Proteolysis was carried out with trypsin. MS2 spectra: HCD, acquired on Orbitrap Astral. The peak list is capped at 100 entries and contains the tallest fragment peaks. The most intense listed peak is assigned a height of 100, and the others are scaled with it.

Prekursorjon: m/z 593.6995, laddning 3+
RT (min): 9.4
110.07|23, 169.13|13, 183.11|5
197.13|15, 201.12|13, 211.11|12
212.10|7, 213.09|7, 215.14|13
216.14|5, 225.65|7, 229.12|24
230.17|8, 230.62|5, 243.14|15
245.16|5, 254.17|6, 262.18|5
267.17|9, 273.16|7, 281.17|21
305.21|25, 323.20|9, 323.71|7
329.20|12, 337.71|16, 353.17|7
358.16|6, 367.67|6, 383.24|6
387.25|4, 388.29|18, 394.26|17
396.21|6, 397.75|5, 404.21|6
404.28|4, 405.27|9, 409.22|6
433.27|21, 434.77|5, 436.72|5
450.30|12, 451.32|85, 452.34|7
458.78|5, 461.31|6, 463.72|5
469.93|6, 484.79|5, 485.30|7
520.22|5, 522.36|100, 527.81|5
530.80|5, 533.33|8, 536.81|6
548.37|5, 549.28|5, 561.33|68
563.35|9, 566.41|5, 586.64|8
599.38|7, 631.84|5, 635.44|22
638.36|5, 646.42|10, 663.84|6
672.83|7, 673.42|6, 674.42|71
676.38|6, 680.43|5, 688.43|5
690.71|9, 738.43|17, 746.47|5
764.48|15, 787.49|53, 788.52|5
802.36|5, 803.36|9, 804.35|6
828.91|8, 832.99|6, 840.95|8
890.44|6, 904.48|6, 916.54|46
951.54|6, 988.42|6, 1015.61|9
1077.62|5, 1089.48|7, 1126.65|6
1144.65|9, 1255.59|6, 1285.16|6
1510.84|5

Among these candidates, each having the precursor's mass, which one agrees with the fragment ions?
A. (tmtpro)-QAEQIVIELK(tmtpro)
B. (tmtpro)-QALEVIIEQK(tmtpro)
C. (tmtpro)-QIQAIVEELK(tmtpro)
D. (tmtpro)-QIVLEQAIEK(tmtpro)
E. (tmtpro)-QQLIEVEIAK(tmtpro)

Option E, (tmtpro)-QQLIEVEIAK(tmtpro). Matched fragment ions of the b and y series: 2 for A, 2 for B, 3 for C, 4 for D and 11 for E.

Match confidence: 0.99
Assignments:
int. EV-CO 201.12
int. EV-H2O 211.11
int. IE-CO 215.14
int. EV 229.12
int. IE 243.14
whole tag 305.21
int. EVE 358.16
a1 405.27
b1 433.27
y1 451.32
y2 522.36
a2 533.33
b2 561.33
y3 635.44
a3 646.42
b3 674.42
y4-H2O 746.47
y4 764.48
b4 787.49
b5 916.54
b6 1015.61
b7-H2O 1126.65
b7 1144.65